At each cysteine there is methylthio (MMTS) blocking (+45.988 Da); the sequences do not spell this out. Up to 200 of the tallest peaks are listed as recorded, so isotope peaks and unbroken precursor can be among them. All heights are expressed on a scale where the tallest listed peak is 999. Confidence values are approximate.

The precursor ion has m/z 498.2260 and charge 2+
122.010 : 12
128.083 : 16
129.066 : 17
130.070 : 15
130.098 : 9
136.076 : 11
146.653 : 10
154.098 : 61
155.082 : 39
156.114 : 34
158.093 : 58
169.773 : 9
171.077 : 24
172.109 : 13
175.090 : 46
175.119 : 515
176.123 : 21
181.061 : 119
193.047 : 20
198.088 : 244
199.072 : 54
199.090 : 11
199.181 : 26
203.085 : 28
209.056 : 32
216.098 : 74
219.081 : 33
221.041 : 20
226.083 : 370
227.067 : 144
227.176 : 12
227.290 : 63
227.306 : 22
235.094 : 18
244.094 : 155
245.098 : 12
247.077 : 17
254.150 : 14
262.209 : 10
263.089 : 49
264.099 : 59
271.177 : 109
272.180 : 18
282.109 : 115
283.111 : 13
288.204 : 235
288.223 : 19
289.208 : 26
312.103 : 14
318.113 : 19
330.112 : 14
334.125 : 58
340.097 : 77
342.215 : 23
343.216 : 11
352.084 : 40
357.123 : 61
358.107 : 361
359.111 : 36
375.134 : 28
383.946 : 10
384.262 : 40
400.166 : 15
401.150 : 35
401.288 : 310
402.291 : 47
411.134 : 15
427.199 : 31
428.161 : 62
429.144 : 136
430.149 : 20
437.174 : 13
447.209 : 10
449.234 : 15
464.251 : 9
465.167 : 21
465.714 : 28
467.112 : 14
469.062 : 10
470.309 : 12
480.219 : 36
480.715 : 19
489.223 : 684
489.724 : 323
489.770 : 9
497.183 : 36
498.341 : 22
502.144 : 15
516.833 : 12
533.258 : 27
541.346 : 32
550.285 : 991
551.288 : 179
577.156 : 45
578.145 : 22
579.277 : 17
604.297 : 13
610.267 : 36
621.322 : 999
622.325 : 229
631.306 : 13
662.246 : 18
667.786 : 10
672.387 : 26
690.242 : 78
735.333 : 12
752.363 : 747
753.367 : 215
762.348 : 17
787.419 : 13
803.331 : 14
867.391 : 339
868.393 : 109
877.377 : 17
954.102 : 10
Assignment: QDMACLIR
Confidence: confident
Also possible: none
Molecular formula: C39H70N12O12S3; Theoretical neutral mass: 994.4398 Da; Precursor error: -2.4 ppm; Measured neutral mass: 994.437 Da; Order not fixed by the main ion series: none
Labelled peaks: y_1-NH3 (158.093), internal-MA-CO (175.090), y_1 (175.119), y_1 isotope (176.123), internal-AC-CO (193.047), internal-LI-CO (199.181), internal-MA (203.085), a_2 (216.098), internal-DM-CO (219.081), internal-AC (221.041), b_2-H2O (226.083), b_2-NH3 (227.067), internal-LI (227.176), internal-CL-CO (235.094), b_2 (244.094), b_2 isotope (245.098), internal-DM (247.077), internal-CL (263.089), y_2-NH3 (271.177), y_2-NH3 isotope (272.180), y_2 (288.204), y_2 isotope (289.208), internal-DMA (318.113), internal-ACL (334.125), internal-MAC (352.084), b_3-H2O (357.123), b_3-NH3 (358.107), b_3-NH3 isotope (359.111), b_3 (375.134), y_3-NH3 (384.262), y_3 (401.288), y_3 isotope (402.291), b_4-H2O (428.161), b_4-NH3 (429.144), b_4-NH3 isotope (430.149), internal-ACLI (447.209), internal-MACL (465.167), internal-DMAC (467.112), precursor-H2O++ (489.223), precursor-H2O++ isotope (489.724), y_4-NH3 (533.258), y_4 (550.285), y_4 isotope (551.288), b_5-H2O (577.156), b_5-NH3 (578.145), y_5-NH3 (604.297), y_5 (621.322), y_5 isotope (622.325), b_6-H2O (690.242), y_6-NH3 (735.333), y_6 (752.363), y_6 isotope (753.367), b_7-H2O (803.331), y_7 (867.391), y_7 isotope (868.393)

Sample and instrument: Origin (species): Arabidopsis thaliana. Sample details: strain: Col-0; material: seedlings, 7-day-old; extract: streptavidin pull-down of biotinylated proteins, on-bead trypsin digest. Protease used: trypsin. MS2 spectra: HCD, acquired on Orbitrap Exploris 480.